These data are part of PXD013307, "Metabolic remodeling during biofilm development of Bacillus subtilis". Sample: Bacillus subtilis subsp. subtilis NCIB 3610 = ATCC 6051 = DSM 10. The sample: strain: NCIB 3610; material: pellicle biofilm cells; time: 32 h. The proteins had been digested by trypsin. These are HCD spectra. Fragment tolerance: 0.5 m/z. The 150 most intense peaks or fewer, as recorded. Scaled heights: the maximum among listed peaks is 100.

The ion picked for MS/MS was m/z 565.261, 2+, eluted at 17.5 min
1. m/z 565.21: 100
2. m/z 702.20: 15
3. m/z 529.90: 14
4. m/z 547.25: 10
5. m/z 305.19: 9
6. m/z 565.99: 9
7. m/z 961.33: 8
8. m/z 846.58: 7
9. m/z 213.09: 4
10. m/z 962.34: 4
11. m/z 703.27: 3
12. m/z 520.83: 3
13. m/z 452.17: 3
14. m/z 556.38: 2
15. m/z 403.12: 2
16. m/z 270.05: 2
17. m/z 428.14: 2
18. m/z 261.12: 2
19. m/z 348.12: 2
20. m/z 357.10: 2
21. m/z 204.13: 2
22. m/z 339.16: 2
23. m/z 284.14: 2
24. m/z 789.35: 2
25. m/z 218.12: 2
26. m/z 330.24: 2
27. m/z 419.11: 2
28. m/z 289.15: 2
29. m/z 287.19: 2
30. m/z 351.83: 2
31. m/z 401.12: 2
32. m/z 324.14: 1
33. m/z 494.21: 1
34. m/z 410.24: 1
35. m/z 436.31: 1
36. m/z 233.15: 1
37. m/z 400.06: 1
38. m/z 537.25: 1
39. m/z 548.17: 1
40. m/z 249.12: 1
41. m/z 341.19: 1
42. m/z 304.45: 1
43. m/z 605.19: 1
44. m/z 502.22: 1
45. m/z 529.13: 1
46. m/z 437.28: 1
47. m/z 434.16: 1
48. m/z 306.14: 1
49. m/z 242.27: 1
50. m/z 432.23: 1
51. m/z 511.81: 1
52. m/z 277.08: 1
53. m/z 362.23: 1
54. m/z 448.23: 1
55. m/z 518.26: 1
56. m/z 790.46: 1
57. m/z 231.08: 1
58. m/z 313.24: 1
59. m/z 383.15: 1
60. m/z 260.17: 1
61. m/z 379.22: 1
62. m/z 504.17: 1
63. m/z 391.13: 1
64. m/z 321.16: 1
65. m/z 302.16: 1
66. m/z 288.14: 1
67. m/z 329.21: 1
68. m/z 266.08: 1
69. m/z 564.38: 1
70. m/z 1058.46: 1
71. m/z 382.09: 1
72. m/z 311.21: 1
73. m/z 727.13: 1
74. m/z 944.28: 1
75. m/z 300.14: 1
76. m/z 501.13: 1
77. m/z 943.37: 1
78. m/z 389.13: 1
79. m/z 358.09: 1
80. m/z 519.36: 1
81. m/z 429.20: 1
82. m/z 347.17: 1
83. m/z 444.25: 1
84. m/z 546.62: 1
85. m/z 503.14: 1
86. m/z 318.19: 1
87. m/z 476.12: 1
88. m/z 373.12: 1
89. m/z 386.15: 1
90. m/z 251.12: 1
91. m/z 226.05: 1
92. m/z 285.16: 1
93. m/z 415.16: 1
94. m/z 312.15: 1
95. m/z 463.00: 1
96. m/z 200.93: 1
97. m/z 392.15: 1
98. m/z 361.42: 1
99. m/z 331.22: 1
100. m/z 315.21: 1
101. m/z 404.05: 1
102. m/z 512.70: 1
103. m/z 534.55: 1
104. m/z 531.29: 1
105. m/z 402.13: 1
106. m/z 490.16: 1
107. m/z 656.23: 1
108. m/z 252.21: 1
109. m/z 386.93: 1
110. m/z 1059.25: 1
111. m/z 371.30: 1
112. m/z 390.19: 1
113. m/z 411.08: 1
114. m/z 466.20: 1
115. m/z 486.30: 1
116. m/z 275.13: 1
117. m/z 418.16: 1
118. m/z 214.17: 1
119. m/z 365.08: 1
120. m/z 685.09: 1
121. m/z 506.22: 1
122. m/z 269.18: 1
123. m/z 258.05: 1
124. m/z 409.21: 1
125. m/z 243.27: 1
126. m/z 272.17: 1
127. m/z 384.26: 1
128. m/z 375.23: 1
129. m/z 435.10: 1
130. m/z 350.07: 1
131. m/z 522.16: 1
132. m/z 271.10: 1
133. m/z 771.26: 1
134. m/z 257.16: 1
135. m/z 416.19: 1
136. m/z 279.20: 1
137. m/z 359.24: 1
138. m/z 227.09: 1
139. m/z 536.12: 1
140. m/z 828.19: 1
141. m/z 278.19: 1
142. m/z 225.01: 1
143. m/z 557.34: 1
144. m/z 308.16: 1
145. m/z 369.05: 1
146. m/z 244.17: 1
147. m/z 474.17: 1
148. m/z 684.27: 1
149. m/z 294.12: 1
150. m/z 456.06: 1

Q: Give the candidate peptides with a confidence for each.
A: APDGSPSDVER
Probability correct: 99%

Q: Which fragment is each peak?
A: 266.08 is b3-18, 284.14 is b3, 287.19 is y2-17, 341.19 is b4, 351.83 is y6^2, 403.12 is y3, 404.05 is y3 M+1, 410.24 is b5-18, 411.08 is b5-18 M+1, 428.14 is b5, 429.20 is b5 M+1, 518.26 is y4, 520.83 is y10-18^2, 529.90 is y10^2, 556.38 is precursor-18^2, 605.19 is y5, 702.20 is y6, 703.27 is y6 M+1, 727.13 is b8, 789.35 is y7, 790.46 is y7 M+1, 846.58 is y8, 943.37 is y9-18, 961.33 is y9, 962.34 is y9 M+1, 1058.46 is y10